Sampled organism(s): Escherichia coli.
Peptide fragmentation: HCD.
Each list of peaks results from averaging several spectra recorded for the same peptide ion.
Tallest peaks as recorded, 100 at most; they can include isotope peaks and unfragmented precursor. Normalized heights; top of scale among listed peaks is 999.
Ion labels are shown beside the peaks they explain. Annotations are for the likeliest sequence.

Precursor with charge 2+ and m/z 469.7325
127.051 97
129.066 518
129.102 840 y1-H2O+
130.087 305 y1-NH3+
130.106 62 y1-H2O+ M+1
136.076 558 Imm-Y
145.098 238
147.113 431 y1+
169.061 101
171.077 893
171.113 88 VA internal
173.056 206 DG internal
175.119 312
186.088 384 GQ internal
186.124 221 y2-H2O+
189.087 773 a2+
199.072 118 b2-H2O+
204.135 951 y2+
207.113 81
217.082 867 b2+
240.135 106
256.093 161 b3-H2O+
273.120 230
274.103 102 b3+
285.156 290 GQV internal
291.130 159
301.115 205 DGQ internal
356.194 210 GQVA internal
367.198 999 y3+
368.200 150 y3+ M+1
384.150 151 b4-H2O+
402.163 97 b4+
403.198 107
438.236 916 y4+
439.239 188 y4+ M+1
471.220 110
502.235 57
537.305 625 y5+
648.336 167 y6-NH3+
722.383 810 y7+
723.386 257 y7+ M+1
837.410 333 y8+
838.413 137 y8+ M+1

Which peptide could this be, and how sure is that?
TDGQVAYGK (very high)

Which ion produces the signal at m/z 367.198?
m/z 367.198 = y3+; the last 3 residues (YGK), charge 1+.

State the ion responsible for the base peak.
The peak at m/z 367.198 is the ion y3+, which here means the last 3 residues (YGK), charge 1+.

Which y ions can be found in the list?
y1, y2, y3, y4, y5, y7 and y8.

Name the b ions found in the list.
b2, b3 and b4.